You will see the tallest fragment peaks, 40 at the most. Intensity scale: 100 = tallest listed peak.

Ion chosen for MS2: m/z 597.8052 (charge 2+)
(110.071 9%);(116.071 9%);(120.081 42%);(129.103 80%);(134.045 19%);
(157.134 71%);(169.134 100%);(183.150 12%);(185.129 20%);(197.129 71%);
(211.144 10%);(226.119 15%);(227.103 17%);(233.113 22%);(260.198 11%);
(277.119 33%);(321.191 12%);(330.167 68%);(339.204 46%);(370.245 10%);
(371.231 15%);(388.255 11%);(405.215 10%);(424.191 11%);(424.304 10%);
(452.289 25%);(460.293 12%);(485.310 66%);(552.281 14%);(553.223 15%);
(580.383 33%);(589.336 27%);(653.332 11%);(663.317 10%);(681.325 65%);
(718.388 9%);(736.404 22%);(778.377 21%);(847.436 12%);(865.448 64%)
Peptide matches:
1. AIKFEFEPVD [0.99]
Formula: C57H83N11O17; Error: -0.8 ppm; Share of listed intensity explained: 37%; Cleavages seen: 7 of 9; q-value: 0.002; Observed mass: 1193.596 Da; Stretches of unproven order: A1-I2, K3-F4
Fragment annotation:
| m/z | ion |
|---|---|
| 134.045 | y1 |
| 233.113 | y2 |
| 330.167 | y3 |
| 185.129 | b2 |
| 460.293 | b4 |
| 589.336 | b5 |
| 736.404 | b6 |
| 865.448 | b7 |
| 718.388 | b6-H2O |
| 847.436 | b7-H2O |
| 157.134 | a2 |
| 405.215 | internal-KFE |
| 424.191 | internal-FEF |
| 552.281 | internal-KFEF |
| 120.081 | immonium F |

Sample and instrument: Organism(s): Triticum aestivum. Experimental condition: material: protoplasts; genotype: transient expression of TaSGT1-GFP; treatment: bait TaSGT1-GFP; time: 16 h after transfection; extract: immunoprecipitation eluate. Digested with trypsin. Ion dissociation was performed by HCD.